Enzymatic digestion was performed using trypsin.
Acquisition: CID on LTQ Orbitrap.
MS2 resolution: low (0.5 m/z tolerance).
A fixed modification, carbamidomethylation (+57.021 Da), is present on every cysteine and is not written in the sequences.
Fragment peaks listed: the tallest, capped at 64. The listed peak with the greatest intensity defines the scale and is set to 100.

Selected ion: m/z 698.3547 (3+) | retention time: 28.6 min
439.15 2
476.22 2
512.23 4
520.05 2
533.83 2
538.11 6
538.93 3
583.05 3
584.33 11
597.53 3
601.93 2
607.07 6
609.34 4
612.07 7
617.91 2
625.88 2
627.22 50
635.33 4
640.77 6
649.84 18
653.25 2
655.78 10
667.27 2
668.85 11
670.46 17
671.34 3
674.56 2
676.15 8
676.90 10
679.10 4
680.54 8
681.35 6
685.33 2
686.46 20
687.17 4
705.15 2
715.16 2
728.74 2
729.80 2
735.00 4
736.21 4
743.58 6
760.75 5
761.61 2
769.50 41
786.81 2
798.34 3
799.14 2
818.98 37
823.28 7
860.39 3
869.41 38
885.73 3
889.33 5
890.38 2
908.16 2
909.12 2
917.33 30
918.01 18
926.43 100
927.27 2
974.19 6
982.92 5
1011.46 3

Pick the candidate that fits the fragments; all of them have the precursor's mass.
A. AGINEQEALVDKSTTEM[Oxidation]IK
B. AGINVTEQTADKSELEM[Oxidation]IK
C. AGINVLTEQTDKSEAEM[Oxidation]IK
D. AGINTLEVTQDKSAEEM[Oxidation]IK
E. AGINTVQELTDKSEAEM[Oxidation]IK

Answer: E
Matched ions (b and y): 10 for A, 11 for B, 15 for C, 15 for D and 18 for E.

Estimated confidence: 0.99
Interpreted peaks: b5-H2O 439.15 | y9^2+ 533.83 | y10^2+ 584.33 | b12-H2O^2+ or b12-NH3^2+ 627.22 | y11^2+ 640.77 | y17^3+ 655.78 | b13-H2O^2+ 670.46 | y13^2+ 769.50 | y14^2+ 818.98 | y7 823.28 | y15^2+ 869.41 | b17^2+ 917.33 | b9 or y16^2+ 926.43 | y17^2+ 982.92 | y18^2+ 1011.46